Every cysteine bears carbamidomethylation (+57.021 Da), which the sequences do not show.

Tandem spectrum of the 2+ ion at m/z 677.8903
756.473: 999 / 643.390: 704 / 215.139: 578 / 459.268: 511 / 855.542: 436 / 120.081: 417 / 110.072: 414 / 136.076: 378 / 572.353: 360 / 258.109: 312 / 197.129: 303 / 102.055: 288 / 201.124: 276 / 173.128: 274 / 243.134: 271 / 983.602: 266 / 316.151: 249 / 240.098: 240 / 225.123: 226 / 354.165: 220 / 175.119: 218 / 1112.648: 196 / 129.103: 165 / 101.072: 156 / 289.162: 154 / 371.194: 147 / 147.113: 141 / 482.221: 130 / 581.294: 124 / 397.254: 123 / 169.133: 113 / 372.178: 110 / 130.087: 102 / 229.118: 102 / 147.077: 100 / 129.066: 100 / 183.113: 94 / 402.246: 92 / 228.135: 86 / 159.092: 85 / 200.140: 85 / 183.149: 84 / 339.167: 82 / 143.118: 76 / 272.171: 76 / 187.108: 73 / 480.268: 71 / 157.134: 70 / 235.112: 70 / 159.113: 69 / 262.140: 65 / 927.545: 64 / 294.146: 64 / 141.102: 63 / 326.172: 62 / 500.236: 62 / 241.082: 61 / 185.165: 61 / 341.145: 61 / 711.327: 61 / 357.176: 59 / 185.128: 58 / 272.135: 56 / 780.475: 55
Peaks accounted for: y1 = 175.12, y3 = 289.16, y4 = 402.25, y5 = 459.27, y6 = 572.35, y7 = 643.39, y8 = 756.47, y9 = 855.54, y10 = 983.60, y11 = 1112.65, b2 = 243.13, b3 = 372.18, b4 = 500.24, y3-17 = 272.14, b2-18 = 225.12, b3-18 = 354.17, b4-18 = 482.22, b5-18 = 581.29, a1 = 102.06, a2 = 215.14, int(LA-28) = 157.13, int(LA) = 185.13, int(QV-28) = 200.14, int(QV) = 228.14, int(EQ-18) = 240.10, int(EQ) = 258.11, int(EQV-18) = 339.17, int(EQV) = 357.18, int(LEQ) = 371.19, immonium Q = 101.07
Candidate: ELEQVLAIGLGGR, very strong
Modifications: none | Chemical formula: C59H103N17O19 | Theoretical neutral mass: 1353.7616 Da | Mass error: +3.3 ppm | Share of listed intensity explained: 61% | Measured neutral mass: 1353.766 Da | Order not shown by the fragments: E1-L2

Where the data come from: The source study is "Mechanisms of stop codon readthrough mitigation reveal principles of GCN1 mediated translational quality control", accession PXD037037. Species listed for the study: Caenorhabditis elegans and Homo sapiens. Digestion enzyme: trypsin. Acquisition details: instrument Q Exactive HF, fragmentation HCD.